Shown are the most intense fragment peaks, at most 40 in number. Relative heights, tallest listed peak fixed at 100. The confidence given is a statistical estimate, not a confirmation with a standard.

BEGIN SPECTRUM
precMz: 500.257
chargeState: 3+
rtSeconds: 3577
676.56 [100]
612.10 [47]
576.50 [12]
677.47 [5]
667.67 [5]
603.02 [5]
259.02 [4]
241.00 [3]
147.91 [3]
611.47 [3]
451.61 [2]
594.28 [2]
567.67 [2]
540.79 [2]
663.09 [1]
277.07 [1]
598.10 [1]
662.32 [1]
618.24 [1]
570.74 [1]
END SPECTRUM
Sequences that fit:
* LLKHLTVC(+57.02)DAAEE	probable
PTMs: carbamidomethylation on C8
Elemental formula: C64H107N17O22S
Monoisotopic mass: 1497.7497 Da
Share of listed intensity explained: 84%
Taxon: Schizosaccharomyces pombe
Measured neutral mass: 1497.749 Da
Assignments: {"147.91": "y1", "259.02": "y2-H2O", "576.50": "b10²⁺", "603.02": "b11-H2O²⁺", "612.10": "b11²⁺", "676.56": "b12²⁺"}

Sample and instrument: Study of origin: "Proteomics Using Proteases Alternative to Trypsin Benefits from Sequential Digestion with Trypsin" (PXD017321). The sample comes from Schizosaccharomyces pombe OY26. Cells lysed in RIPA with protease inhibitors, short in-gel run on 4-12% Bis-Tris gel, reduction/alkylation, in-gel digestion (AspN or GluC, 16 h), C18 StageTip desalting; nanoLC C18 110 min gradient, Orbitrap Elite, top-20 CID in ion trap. Conditions of this sample: strain: oy26; material: whole cell lysate; extract: in-gel digest with GluC. The protease used was Glu-C. Instrument = LTQ Orbitrap Elite; fragmentation = CID. Low-resolution MS/MS; allow 0.5 m/z on fragment masses.